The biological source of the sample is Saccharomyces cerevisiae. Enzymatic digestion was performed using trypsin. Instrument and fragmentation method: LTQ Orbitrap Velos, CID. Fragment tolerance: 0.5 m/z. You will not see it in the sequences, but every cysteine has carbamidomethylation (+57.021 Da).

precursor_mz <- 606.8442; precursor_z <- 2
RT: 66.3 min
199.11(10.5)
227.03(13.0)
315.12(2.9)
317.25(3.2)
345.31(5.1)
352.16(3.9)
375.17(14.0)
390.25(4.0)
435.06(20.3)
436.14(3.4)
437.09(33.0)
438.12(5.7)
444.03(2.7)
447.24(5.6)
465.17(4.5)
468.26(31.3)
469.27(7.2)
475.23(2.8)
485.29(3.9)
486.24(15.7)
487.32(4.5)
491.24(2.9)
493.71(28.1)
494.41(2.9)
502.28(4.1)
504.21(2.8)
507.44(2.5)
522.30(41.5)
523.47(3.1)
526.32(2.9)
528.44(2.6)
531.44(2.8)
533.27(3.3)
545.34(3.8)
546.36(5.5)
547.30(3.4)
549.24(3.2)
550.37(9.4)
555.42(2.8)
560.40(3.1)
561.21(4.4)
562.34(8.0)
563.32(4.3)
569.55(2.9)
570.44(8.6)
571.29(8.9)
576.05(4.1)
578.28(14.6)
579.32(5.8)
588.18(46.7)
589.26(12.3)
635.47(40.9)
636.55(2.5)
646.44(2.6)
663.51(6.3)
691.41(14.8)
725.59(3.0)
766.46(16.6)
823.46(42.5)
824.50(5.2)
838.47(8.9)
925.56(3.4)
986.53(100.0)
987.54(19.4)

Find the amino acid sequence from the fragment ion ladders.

The precursor at m/z 606.8442 with charge 2+ has a neutral mass of 1211.674 Da.

y series, reading in from the C-terminus, initial value water plus a proton (19.018):
y 375.17: +356.15 = an unassigned stretch
y 522.30: +147.13 = F
y 635.47: +113.17 = L/I
y 766.46: +130.99 = M
y 823.46: +57.00 = G
y 986.53: +163.07 = Y
From the last y ion to the intact peptide (MH+): 226.15 = possibly E + P, or L/I + L/I

Beginning at a proton (1.007), read the b ions from the N-terminus:
b2 227.03: +226.02 = possibly E + P, or L/I + L/I
b3 390.25: +163.22 = Y
b4 447.24: +56.99 = G
b5 578.28: +131.04 = M
b6 691.41: +113.13 = L/I
b7 838.47: +147.06 = F
b8 925.56: +87.09 = S
From the final b ion to the full peptide (MH+, water subtracted): 269.11 = possibly L/I + R

These steps get as far as [226.02 Da]YGMLFS[269.11 Da], leaving the gaps open. L stands for leucine or isoleucine, which have the same mass.

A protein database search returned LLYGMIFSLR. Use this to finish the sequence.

226.02 Da is LL, whose residues add up to 226.168.
269.11 Da is LR, whose residues add up to 269.185.
The whole peptide comes to 1211.674 Da, against 1211.674 measured.

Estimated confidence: 99%
Matched peaks:
199.11 a2
227.03 b2
375.17 y3
390.25 b3
447.24 b4
493.71 y8^2+
522.30 y4
523.47 y4 isotope
550.37 y9^2+ or a5
560.40 b5-H2O
578.28 b5
579.32 b5 isotope
635.47 y5
636.55 y5 isotope
691.41 b6
766.46 y6
823.46 y7
824.50 y7 isotope
838.47 b7
925.56 b8
986.53 y8
987.54 y8 isotope